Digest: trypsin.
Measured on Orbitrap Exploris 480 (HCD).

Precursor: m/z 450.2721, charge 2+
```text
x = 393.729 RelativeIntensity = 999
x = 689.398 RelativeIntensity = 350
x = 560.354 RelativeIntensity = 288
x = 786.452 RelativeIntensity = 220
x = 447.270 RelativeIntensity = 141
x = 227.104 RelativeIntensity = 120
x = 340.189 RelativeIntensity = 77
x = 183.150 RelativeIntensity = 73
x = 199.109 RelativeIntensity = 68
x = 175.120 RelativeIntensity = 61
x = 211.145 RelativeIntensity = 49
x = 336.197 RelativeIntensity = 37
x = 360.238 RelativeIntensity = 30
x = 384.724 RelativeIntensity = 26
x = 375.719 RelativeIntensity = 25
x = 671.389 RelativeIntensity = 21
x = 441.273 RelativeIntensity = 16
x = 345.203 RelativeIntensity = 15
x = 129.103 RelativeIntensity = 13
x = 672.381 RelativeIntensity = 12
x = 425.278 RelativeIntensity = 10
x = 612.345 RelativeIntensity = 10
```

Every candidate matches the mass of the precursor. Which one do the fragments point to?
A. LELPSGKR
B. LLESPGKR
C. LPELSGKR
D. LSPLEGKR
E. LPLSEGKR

Answer C: LPELSGKR. Matched b and y ions per candidate: 5 for A, 4 for B, 10 for C, 4 for D and 7 for E.

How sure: 99%
Annotation: y1 = 175.120, y3 = 360.238, y4 = 447.270, y5 = 560.354, y6 = 689.398, y6++ = 345.203, y7 = 786.452, y7++ = 393.729, b2 = 211.145, b3 = 340.189, y6-H2O = 671.389, y6-H2O++ = 336.197, y7-H2O++ = 384.724, a2 = 183.150, internal-PE-CO = 199.109, internal-PE = 227.104